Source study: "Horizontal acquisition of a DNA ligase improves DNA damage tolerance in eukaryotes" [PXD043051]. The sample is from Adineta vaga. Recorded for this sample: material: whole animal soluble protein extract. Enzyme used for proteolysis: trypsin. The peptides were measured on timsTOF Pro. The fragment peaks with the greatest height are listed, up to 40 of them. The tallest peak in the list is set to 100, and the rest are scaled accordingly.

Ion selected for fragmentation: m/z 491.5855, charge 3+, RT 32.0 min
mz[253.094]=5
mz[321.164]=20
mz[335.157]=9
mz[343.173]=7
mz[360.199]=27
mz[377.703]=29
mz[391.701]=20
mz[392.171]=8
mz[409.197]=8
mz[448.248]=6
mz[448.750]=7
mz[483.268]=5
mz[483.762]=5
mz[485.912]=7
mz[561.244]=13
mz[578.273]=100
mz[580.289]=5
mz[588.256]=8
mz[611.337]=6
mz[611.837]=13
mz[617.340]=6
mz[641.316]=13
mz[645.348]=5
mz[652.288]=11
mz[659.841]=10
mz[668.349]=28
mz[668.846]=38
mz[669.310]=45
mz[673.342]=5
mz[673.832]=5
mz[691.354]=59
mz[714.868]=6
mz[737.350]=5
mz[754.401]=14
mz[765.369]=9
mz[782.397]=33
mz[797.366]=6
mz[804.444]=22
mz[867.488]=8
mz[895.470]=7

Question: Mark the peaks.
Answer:
b2 253.094
b5++ 335.157
y3-NH3 343.173
y3 360.199
b6++ 391.701
b3-NH3 392.171
b3 409.197
b7++ 448.248
precursor-NH3+++ 485.912
y5-NH3 561.244
y5 578.273
b11-NH3++ 641.316
b5-NH3 652.288
y11-NH3++ 659.841
y11++ 668.349
y11++ M+1 668.846
b5 669.310
y6-H2O 673.342
y6 691.354
a6 754.401
b6-NH3 765.369
b6 782.397
y7 804.444
a7 867.488
b7 895.470

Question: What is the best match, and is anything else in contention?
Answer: HDRPYLLSMANR
Confidence: 0.99

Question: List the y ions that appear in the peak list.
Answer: y3, y5, y6, y7 and y11.

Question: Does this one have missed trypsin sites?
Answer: No missed cleavages.